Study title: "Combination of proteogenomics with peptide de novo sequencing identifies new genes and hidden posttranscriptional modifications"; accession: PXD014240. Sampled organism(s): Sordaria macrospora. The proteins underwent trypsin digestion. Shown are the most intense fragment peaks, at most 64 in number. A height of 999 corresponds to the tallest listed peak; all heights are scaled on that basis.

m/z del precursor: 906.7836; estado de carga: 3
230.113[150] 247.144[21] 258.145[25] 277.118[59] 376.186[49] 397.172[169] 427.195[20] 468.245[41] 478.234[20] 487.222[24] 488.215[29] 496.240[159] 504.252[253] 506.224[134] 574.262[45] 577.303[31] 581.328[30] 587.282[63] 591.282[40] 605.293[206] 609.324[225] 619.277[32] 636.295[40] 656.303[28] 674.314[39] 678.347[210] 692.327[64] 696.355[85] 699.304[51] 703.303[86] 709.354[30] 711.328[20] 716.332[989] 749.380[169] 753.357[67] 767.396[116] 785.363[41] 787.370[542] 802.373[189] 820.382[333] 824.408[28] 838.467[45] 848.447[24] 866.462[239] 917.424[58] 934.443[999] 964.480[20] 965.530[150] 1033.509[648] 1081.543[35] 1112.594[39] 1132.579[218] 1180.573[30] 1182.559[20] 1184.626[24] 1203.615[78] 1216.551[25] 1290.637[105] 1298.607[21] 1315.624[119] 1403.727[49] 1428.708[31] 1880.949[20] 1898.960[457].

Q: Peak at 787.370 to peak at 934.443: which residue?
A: Spacing 147.073 -> phenylalanine (F), residue mass 147.068.

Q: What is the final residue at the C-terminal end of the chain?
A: Arginine, R.

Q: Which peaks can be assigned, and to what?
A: 504.25 y4 | 619.28 y5 +D | 716.33 y6 +P | 787.37 y7 +A | 934.44 y8 +F | 1033.51 y9 +V | 1132.58 y10 +V | 1203.62 y11 +A | 1290.64 y12 +S | 1403.73 y13 +I | 1898.96 y18 | 230.11 b2 +TQ | 506.22 b4 +FE | 605.29 b5 +V | 692.33 b6 +S | 820.38 b7 +Q | 917.42 b8 +P | 1216.55 b11 +PSD | 1315.62 b12 +V | 1428.71 b13 +I | 487.22 y4-NH3 | 699.30 y6-NH3 | 1880.95 y18-H2O | 488.22 b4-H2O | 587.28 b5-H2O | 674.31 b6-H2O | 802.37 b7-H2O | 1298.61 b12-NH3 | 247.14 internal-VF | 258.15 internal-SAV | 277.12 internal-FE | 376.19 internal-FEV | 397.17 internal-PPSD | 496.24 internal-PPSDV | 609.32 internal-PPSDVI

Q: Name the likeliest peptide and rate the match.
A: TQFEVSQPPSDVISAVVFAPDNTNR 0.99

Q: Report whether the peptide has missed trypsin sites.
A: None present.